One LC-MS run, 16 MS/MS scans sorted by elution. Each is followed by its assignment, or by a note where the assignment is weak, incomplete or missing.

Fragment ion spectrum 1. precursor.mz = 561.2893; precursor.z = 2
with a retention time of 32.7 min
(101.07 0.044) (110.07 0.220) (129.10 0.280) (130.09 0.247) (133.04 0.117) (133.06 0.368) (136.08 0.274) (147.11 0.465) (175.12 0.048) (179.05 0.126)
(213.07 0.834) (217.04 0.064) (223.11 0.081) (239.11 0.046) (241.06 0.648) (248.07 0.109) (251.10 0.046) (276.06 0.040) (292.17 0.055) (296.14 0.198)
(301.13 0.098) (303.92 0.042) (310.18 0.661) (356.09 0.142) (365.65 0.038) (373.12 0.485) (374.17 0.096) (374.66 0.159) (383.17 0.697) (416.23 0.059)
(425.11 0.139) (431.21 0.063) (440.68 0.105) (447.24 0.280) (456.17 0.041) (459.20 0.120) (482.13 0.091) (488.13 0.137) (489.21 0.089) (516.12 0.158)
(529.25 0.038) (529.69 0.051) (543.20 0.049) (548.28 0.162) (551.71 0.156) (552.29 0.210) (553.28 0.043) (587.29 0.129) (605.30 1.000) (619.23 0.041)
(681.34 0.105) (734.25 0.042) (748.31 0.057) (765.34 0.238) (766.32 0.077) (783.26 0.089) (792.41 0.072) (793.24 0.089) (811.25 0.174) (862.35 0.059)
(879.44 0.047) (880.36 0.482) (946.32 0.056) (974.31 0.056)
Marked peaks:
y1 +R 175.12
y4 +GPS 416.23
y5 +H 553.28
y7 +GA 681.34
parent-H2O++ 552.29
imm H 110.07
Proposed peptide: EPTLGAHGPSR, probability 0.90

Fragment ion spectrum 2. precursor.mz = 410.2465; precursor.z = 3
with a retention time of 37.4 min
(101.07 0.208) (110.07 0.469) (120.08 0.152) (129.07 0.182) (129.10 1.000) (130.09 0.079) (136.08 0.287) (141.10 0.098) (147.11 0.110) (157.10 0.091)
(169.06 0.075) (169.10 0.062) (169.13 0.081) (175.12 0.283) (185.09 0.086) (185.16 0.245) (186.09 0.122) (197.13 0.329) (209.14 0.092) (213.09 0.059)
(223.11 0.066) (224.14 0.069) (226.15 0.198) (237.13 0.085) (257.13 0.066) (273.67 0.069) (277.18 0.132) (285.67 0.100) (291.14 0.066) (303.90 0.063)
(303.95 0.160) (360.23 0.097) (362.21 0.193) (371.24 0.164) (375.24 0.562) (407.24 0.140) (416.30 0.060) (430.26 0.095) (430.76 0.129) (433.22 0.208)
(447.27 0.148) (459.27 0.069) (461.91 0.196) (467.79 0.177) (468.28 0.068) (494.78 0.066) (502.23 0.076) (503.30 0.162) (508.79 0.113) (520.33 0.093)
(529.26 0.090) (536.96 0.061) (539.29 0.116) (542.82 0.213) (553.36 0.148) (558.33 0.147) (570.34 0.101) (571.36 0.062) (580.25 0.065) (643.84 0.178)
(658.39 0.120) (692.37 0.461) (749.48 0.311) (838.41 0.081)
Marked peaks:
y1 +R 175.12
y3 +PV 371.24
y5 +TV 571.36
y9++ 508.79
y10++ +V 558.33
b6 658.39
y5-H2O 553.36
a2 185.16
Proposed peptide: IVTEKSTVPVR, probability 0.90

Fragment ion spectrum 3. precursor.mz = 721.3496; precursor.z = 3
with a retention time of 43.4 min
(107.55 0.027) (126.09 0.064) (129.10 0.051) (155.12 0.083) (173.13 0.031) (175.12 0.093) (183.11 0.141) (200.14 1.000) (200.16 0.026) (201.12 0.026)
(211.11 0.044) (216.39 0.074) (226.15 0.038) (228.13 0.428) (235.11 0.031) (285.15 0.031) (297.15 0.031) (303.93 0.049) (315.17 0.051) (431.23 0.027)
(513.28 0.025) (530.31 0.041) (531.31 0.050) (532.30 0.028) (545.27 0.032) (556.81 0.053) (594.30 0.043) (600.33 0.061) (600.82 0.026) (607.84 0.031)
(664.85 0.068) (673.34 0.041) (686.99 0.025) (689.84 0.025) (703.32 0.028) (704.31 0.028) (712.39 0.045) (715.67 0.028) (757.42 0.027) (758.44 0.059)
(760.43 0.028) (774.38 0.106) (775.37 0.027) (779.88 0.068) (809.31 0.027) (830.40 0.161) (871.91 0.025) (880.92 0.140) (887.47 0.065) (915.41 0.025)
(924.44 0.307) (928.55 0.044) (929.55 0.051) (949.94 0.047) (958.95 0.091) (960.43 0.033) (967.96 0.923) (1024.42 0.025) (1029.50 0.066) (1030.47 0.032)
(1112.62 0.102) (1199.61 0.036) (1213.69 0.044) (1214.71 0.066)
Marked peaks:
y1 +R 175.12
y4 +GAQ 431.23
y5 +N 545.27
y6 +Q 673.34
y7 +T 774.38
y8 +L 887.47
y10 +PK 1112.62
y10++ 556.81
y11++ +S 600.33
y12++ +E 664.85
y14++ +DD 779.88
y15++ +T 830.40
y16++ +T 880.92
y17++ +S 924.44
y18++ +S 967.96
b2 +NL 228.13
b3 +S 315.17
y16-H2O++ 871.91
y18-H2O++ 958.95
b2-NH3 211.11
b3-H2O 297.15
a2 200.14
parent-NH3+++ 715.67
internal LS-CO 173.13
internal LS-H2O 183.11
internal LS 201.12
internal PK 226.15
Proposed peptide: NLSSTTDDESPKLTQNGAQR, probability 0.99

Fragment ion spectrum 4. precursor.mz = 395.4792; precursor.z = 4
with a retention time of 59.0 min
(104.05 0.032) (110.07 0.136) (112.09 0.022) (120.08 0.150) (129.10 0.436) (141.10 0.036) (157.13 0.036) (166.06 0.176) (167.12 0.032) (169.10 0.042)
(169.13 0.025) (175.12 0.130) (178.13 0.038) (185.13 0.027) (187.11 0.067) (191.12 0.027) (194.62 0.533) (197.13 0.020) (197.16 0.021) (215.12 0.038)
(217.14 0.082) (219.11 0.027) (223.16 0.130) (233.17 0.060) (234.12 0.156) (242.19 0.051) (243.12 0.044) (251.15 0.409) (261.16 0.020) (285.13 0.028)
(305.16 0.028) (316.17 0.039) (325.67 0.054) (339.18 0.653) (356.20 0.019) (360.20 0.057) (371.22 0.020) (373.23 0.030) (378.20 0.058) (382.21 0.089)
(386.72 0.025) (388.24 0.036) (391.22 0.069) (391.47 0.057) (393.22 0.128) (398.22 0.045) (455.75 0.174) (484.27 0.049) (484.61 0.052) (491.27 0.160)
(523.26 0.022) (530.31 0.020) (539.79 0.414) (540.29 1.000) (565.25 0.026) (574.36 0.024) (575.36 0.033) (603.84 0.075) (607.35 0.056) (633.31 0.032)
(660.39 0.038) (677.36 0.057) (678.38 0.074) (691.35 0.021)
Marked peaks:
y1 +R 175.12
y3 +GR 388.24
y3++ 194.62
y5++ +FD 325.67
y6++ +I 382.21
y7++ +F 455.75
y8++ +A 491.27
y9++ +P 539.79
y9+++ 360.20
y10++ +K 603.84
y11++ +L 660.39
y12+++ +M 484.27
b3 +KML 373.23
y3-NH3 371.22
y5-NH3 633.31
b2-NH3 243.12
b3-NH3 356.20
b9-NH3++ 530.31
parent-NH3++++ 391.22
internal PAF 316.17
internal PAFIFD 691.35
imm M 104.05
imm R-NH3 112.09
imm F 120.08
parent-NH3++++ isotope 391.47
y12+++ isotope 484.61
Proposed peptide: KMLKPAFIFDGRR, probability 0.99

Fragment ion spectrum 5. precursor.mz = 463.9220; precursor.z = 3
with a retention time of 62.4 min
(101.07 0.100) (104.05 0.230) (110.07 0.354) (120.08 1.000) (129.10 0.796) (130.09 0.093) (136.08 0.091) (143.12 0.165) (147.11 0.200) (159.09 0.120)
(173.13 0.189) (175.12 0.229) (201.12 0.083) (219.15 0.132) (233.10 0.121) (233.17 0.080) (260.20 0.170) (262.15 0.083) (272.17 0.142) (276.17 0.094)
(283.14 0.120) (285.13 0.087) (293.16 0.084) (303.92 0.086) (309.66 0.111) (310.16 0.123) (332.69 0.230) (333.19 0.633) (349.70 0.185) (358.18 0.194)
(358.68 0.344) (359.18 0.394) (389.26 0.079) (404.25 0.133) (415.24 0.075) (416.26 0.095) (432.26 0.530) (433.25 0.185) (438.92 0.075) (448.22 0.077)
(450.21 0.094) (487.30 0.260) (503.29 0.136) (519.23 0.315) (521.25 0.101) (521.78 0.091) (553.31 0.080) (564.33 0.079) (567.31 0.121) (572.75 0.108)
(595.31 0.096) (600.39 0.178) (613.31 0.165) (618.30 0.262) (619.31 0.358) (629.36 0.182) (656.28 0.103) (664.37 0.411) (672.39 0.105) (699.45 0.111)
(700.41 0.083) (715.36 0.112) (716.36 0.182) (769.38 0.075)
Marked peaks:
y1 +K 147.11
y4 +SLG 404.25
y5 +Y 567.31
y6 +P 664.37
y6++ 332.69
b5 613.31
y1-H2O 129.10
y1-NH3 130.09
imm H 110.07
imm F 120.08
imm Y 136.08
Proposed peptide: KHEAFLPYSLGK, probability 0.90
Likely also present: FKLPGQPPASMGR (3+), giving y1 175.12, b2 276.17, b3 389.26, y4 450.21, y5 521.25, y6 618.30, y7 715.36

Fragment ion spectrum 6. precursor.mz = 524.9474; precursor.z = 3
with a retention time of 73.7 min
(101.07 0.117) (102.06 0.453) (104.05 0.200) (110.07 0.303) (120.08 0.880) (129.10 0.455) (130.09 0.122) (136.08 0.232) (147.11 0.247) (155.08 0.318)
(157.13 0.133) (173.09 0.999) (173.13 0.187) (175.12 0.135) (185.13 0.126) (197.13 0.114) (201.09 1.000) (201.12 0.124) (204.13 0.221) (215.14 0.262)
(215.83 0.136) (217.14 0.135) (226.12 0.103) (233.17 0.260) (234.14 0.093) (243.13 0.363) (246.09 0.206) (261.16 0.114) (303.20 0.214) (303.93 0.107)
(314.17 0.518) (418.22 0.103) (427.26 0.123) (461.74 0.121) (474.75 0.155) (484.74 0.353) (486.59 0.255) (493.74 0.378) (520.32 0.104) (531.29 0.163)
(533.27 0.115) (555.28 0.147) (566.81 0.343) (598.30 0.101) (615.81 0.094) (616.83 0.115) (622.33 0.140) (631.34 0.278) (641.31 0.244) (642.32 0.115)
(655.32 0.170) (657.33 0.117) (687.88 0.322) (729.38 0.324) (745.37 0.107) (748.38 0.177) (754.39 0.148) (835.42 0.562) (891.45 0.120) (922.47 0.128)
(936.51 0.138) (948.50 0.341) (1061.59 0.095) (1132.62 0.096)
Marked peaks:
y1 +R 175.12
y6 835.42
y6++ 418.22
y7 +S 922.47
y7++ 461.74
b2 +TL 215.14
b11++ 631.34
y4-NH3 533.27
b2-H2O 197.13
b11-H2O++ 622.33
imm E 102.06
imm H 110.07
Proposed peptide: TLPNKPSERTHHR, probability 0.85

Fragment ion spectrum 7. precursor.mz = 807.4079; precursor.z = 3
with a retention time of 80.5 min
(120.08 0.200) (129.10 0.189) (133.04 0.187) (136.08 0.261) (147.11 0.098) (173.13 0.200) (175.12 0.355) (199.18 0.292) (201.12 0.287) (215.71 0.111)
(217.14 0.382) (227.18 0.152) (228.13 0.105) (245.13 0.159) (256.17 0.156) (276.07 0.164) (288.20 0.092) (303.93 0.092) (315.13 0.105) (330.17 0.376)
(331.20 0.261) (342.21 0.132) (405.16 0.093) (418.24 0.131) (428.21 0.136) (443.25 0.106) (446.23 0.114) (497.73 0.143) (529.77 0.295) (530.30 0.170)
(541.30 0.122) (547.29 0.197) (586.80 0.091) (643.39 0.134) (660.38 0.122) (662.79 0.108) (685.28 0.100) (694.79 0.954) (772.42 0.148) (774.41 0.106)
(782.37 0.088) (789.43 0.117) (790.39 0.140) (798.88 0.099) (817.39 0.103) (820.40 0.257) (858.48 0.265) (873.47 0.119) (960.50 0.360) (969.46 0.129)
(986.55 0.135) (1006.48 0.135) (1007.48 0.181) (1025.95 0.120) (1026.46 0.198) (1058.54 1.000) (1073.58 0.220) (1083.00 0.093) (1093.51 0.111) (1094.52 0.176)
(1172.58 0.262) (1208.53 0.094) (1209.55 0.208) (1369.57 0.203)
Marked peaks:
y1 +R 175.12
y2 +I 288.20
y4 +NQ 530.30
y5 +I 643.39
y7 +SQ 858.48
y8 +Q 986.55
y14-H2O++ 798.88
imm F 120.08
imm C(cam) 133.04
imm Y 136.08
Proposed peptide: KLSVAC(+57.02)FYGGTSYQSQINQIR, probability 0.90
Likely also present: LLDAQLSTGGIVDPSK (2+), giving y1 147.11, b2 227.18, y3 331.20, y4 446.23, b5 541.30, y8 772.42, y9 873.47, y10 960.50, y11 1073.58

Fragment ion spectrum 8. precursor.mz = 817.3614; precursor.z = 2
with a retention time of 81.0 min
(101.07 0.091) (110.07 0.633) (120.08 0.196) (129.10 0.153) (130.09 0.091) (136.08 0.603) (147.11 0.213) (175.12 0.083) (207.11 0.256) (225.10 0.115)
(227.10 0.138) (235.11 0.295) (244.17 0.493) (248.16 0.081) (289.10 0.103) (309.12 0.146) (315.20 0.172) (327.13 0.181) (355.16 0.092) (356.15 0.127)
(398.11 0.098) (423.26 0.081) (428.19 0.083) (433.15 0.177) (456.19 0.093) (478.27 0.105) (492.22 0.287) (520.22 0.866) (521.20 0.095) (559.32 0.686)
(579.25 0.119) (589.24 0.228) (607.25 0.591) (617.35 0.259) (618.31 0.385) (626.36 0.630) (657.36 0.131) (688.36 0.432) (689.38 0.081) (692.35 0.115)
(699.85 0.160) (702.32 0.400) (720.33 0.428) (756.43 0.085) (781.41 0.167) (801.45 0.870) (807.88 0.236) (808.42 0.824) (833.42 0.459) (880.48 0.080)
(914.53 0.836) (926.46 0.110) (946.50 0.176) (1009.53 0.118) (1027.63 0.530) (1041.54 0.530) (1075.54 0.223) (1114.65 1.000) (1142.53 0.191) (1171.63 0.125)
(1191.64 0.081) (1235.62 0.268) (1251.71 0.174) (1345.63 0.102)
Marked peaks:
y1 +K 147.11
y3 +YI 423.26
y5 +SF 657.36
y6 +V 756.43
y9 +PGM 1041.54
y12 +SGC(+57.02) 1345.63
b2 +QC(+57.02) 289.10
b4 +SG 433.15
y1-H2O 129.10
y1-NH3 130.09
a1 101.07
imm F 120.08
imm Y 136.08
Proposed peptide: QC(+57.02)SGC(+57.02)PGMVSFYIK, probability 0.90
Likely also present: SFYPEEVSSM(+15.99)VLTK (2+), giving b2 235.11, y2 248.16, y7 781.41, y8 880.48, y9 1009.53, y11 1235.62

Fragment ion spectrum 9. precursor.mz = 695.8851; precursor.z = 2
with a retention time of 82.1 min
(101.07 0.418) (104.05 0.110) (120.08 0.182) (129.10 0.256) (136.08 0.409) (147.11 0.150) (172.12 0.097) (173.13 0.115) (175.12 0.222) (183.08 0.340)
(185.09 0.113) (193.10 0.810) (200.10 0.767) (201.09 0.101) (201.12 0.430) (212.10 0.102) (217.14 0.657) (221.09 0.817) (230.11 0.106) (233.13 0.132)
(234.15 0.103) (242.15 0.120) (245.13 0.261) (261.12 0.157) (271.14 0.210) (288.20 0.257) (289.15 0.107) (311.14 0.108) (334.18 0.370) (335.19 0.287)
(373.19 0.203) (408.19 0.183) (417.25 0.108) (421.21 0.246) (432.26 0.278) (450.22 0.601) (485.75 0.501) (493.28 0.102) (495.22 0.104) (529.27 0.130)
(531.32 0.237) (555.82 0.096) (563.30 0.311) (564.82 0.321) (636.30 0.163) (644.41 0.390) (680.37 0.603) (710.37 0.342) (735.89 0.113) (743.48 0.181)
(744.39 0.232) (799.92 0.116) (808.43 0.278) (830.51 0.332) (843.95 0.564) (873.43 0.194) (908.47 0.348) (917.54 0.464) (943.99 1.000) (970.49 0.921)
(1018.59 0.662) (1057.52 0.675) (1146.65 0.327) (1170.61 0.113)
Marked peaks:
y1 +R 175.12
y2 +L 288.20
y4 +SG 432.26
y5 +V 531.32
y6 +L 644.41
y7 +V 743.48
y8 +S 830.51
y9 +S 917.54
y10 +T 1018.59
y11 +Q 1146.65
b2 +ML 245.13
b3 +Q 373.19
y11-H2O++ 564.82
a2 217.14
imm Q 101.07
imm M 104.05
Proposed peptide: MLQTSSVLVSGLR, probability 0.90

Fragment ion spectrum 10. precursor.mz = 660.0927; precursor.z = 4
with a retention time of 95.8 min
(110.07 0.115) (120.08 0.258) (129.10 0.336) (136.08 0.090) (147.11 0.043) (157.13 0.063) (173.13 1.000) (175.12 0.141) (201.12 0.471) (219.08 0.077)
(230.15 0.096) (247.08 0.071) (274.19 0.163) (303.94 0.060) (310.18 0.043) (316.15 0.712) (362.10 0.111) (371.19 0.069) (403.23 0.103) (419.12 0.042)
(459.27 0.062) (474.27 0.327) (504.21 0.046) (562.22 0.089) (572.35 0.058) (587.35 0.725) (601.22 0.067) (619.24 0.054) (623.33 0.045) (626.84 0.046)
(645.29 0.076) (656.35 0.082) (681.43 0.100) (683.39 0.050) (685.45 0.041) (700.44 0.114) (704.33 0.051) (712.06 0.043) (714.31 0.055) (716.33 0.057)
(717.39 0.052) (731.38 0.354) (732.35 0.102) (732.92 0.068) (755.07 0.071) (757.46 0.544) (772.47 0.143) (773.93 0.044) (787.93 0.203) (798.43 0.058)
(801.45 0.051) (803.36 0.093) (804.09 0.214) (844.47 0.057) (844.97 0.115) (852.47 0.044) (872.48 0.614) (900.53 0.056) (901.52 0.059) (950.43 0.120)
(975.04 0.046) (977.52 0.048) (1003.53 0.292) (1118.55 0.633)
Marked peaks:
y1 +K 147.11
y2 +Y 310.18
y5 +GYD 645.29
y6 +A 716.33
y7 +S 803.36
y8 +F 950.43
b8 977.52
b13++ 731.38
b14++ +I 787.93
b15++ +L 844.47
y1-H2O 129.10
b2-NH3++ 120.08
imm H 110.07
imm Y 136.08
b15++ isotope 844.97
Proposed peptide: RVGLVEWHPTTANILFSAGYDYK, probability 0.90
Likely also present: SLDMDGIIAEVR (2+), giving y1 175.12, b2 201.12, y2 274.19, b3 316.15, y3 403.23, y4 474.27, b5 562.22, y5 587.35, b6 619.24, y6 700.44, y7 757.46, y8 872.48, y9 1003.53, y10 1118.55

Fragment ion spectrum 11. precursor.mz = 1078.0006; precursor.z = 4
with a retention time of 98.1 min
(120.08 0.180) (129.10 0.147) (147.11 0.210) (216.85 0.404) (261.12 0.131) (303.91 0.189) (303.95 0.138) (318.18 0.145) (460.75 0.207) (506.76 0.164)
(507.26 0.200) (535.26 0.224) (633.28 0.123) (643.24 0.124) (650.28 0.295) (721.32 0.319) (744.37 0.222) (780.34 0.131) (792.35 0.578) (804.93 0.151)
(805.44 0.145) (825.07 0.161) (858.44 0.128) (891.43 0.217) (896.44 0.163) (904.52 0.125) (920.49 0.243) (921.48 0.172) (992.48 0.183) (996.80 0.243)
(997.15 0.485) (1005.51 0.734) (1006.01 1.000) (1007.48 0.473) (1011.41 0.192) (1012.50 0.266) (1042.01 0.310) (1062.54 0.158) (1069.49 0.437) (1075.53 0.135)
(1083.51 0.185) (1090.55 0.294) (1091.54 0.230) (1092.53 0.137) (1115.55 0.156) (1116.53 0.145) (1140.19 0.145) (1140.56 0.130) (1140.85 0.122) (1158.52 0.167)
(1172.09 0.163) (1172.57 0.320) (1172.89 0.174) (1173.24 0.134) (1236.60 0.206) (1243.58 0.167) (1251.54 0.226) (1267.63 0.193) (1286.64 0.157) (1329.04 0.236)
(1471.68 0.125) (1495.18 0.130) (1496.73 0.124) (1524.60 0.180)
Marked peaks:
y1 +K 147.11
y4 +C(+57.02)EV 535.26
y5 +D 650.28
y6 +A 721.32
y7 +A 792.35
y8 +V 891.43
y13 1524.60
b2 +M(+15.99)I 261.12
b16++ 992.48
b17++ +V 1042.01
b18++ +F 1115.55
b19++ +L 1172.09
b20++ +E 1236.60
b28+++ 1140.19
y1-H2O 129.10
imm F 120.08
Proposed peptide: M(+15.99)IKPFFHSLC(+57.02)DKYSNVVFLEVDVDDC(+57.02)QDVAADC(+57.02)EVK, probability 0.90

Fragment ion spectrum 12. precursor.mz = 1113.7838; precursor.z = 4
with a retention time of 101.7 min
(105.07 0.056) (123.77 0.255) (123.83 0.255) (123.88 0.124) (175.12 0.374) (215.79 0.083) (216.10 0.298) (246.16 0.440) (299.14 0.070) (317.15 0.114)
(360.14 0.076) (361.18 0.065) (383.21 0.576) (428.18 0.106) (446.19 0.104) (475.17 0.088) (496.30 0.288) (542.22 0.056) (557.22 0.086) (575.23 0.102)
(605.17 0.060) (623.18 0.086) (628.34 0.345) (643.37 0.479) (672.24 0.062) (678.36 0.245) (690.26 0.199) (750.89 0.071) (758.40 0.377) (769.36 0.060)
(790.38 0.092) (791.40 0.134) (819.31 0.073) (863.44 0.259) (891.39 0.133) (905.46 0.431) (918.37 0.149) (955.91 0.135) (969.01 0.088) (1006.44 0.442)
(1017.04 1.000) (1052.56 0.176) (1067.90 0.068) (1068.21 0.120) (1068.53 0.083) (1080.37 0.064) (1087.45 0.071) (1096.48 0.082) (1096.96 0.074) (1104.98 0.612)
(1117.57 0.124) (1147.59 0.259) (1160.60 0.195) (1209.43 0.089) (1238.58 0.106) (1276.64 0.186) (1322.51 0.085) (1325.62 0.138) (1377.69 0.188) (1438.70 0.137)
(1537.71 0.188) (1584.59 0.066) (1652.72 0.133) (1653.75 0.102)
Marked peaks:
y1 +R 175.12
y12++ 750.89
y14++ +PQ 863.44
y17++ +PPL 1017.04
y17+++ 678.36
y18++ +A 1052.56
y20++ +SE 1160.60
b5 623.18
b7 +PV 819.31
b8 +V 918.37
b5-H2O 605.17
internal PSQND 542.22
Proposed peptide: EMDSC(+57.02)PVVGEFPSQNDINLSEAPPLPQPEVIHNMTEFKR, probability 0.60

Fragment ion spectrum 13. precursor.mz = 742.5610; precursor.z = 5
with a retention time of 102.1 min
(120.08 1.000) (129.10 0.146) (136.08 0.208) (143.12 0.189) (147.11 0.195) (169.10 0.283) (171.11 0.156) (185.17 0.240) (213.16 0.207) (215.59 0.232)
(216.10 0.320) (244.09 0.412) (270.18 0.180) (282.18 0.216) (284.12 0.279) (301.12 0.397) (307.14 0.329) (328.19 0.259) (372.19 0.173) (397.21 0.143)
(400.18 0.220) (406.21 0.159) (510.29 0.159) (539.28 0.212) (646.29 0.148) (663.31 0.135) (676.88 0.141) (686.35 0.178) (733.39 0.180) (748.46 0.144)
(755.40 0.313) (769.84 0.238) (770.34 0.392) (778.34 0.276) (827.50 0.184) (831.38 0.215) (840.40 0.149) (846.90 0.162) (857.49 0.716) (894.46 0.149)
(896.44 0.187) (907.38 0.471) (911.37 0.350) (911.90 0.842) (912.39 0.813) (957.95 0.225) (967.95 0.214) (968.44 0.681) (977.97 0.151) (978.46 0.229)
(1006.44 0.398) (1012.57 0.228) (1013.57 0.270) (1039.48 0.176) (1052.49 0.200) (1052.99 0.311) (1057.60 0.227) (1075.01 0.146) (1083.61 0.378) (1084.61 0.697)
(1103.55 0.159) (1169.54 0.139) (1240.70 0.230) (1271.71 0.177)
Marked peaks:
y1 +K 147.11
y16++ 957.95
y17++ +Y 1039.48
y18++ +A 1075.01
b6 755.40
b10 1103.55
y1-H2O 129.10
imm F 120.08
imm Y 136.08
Proposed peptide: RMWPLAFGSGVGLGMAYSNC(+57.02)QHDFQAPYLLHGK, probability 0.60

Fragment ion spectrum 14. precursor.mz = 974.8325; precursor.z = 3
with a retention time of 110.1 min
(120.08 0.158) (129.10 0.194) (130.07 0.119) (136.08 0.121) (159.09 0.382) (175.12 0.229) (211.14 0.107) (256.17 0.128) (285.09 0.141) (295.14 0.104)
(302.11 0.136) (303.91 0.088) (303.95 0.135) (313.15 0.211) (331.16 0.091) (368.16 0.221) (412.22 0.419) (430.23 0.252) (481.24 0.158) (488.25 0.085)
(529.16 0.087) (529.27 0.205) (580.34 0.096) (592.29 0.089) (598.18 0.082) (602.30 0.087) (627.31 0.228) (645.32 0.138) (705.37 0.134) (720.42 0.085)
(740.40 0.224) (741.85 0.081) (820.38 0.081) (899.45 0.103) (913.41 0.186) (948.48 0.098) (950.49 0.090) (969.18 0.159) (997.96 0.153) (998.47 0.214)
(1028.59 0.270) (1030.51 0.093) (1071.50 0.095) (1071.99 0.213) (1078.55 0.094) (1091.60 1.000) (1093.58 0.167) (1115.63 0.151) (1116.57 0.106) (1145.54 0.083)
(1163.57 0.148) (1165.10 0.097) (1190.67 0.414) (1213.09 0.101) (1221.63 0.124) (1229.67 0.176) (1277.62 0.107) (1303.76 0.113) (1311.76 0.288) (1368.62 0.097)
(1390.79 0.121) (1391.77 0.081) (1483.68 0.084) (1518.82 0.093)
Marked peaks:
y1 +R 175.12
y20++ 1163.57
y21++ +V 1213.09
y22++ +E 1277.62
b3 +AAL 256.17
y11-NH3++ 627.31
imm F 120.08
Proposed peptide: AALLEVFQEAHEQSVGMLHLTESINR, probability 0.60

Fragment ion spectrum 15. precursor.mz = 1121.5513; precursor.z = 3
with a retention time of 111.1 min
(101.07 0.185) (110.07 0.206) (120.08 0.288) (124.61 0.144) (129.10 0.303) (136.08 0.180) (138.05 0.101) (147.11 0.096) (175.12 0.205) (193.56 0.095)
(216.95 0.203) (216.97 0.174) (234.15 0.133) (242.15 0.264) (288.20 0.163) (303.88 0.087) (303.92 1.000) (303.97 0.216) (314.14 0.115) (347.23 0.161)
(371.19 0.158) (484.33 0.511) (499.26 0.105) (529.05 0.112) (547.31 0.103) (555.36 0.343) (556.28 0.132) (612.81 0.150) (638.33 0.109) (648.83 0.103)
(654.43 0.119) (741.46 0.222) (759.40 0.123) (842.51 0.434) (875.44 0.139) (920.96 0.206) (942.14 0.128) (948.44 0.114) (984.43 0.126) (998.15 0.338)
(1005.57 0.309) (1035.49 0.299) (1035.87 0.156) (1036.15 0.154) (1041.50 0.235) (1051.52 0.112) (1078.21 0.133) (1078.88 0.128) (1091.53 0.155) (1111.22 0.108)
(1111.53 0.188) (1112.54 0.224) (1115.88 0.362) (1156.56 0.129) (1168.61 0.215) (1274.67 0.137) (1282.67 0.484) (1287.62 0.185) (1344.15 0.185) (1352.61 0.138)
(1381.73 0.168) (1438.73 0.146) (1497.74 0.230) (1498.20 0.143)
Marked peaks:
y1 +K 147.11
y2 +S 234.15
y3 +L 347.23
y5 +AE 547.31
y19++ 1156.56
y21++ +DF 1287.62
y22++ +L 1344.15
b2 +IQ 242.15
b3 +E 371.19
b9 1051.52
y1-H2O 129.10
parent-NH3+++ 1115.88
imm Q 101.07
imm H 110.07
imm F 120.08
imm Y 136.08
Proposed peptide: IQEPAHLDFMC(+57.02)LQNEVYKQTEQLAELSK, probability 0.90
Likely also present: GKNQAFIEMNTEEAANTMVNYYTSVAPVLR (3+), giving y1 175.12, y2 288.20, y4 484.33, b5 499.26, y5 555.36, y6 654.43, y7 741.46, y8 842.51, y9 1005.57, y11 1282.67

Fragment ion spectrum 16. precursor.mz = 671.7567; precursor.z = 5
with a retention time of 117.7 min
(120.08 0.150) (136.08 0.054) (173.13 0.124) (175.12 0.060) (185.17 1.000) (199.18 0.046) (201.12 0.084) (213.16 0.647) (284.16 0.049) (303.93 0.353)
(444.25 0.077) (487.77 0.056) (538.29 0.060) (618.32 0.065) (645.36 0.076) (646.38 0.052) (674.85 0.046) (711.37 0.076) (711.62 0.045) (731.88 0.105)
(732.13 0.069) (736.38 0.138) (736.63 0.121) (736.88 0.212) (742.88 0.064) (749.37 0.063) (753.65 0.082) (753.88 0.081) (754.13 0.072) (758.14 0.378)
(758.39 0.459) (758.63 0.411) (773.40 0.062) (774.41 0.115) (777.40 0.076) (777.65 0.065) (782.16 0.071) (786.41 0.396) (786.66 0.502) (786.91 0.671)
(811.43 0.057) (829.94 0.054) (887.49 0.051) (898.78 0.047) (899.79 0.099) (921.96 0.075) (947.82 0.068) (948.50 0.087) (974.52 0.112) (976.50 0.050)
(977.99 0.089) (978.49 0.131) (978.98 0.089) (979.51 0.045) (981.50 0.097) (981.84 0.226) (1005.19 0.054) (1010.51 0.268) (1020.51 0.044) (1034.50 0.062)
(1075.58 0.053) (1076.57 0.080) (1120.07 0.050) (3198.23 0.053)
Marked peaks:
y1 +R 175.12
y5 645.36
y6 +E 774.41
y7 +L 887.49
y7++ 444.25
y8 +S 974.52
y8++ 487.77
y9 +T 1075.58
y9++ 538.29
y13++ 773.40
y14++ +L 829.94
y16+++ +GH 618.32
y23+++ 898.78
y24+++ +F 947.82
y25+++ +T 981.50
y26+++ +S 1010.51
b2 +LV 213.16
a2 185.17
imm F 120.08
y25+++ isotope 981.84
Proposed peptide: LVLSTFSNIREELGHLQNDLTSLENDKIR, probability 0.99

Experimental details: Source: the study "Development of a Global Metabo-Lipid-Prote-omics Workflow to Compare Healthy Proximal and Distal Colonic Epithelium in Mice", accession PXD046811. Source species: Mus musculus. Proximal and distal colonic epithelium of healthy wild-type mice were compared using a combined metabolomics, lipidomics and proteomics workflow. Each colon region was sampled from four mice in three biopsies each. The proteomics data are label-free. The sample was digested using trypsin. MS/MS on Q Exactive HF-X, fragmentation by HCD.